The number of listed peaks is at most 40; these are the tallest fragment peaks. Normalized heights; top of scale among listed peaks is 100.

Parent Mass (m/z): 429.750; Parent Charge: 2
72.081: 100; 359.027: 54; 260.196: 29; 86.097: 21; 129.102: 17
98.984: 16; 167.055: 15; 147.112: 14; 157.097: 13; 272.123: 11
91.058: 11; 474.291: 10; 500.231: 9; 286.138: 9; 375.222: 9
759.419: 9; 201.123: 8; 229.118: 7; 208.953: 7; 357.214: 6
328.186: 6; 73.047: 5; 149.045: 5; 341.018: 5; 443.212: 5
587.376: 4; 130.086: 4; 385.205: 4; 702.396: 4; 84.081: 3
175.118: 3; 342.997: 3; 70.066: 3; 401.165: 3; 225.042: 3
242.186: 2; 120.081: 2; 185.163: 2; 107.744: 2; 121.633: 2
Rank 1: GEVVDVLK, strong / GVEVDVLK, very weak
The peaks leave doubt about the order of one residue pair.
Taxon: Aspergillus brasiliensis
Ions assigned (top candidate):
72.081: 100 = Imm-V; 359.027: 54 = unassigned; 260.196: 29 = y2; 86.097: 21 = Imm-L/I; 129.102: 17 = y1-H2O
98.984: 16 = unassigned; 167.055: 15 = unassigned; 147.112: 14 = y1; 157.097: 13 = unassigned; 272.123: 11 = unassigned
91.058: 11 = unassigned; 474.291: 10 = y4; 500.231: 9 = b5; 286.138: 9 = b3; 375.222: 9 = unassigned
759.419: 9 = unassigned; 201.123: 8 = EV-CO internal; 229.118: 7 = EV internal; 208.953: 7 = unassigned; 357.214: 6 = a4
328.186: 6 = EVV internal; 73.047: 5 = unassigned; 149.045: 5 = unassigned; 341.018: 5 = unassigned; 443.212: 5 = EVVD internal
587.376: 4 = unassigned; 130.086: 4 = y1-NH3; 385.205: 4 = b4; 702.396: 4 = unassigned; 84.081: 3 = Imm-K-NH3
175.118: 3 = unassigned; 342.997: 3 = unassigned; 70.066: 3 = unassigned; 401.165: 3 = unassigned; 225.042: 3 = unassigned
242.186: 2 = y2-H2O; 120.081: 2 = unassigned; 185.163: 2 = unassigned; 107.744: 2 = unassigned; 121.633: 2 = unassigned

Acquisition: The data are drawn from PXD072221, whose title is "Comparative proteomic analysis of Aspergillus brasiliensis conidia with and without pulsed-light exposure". Organism of origin: Aspergillus brasiliensis CBS 101740. Conditions of this sample: strain: CBS 101740; material: conidia; treatment: pulsed light; dose: 1.24 J/cm2. Enzyme: trypsin. Acquired on Q Exactive HF.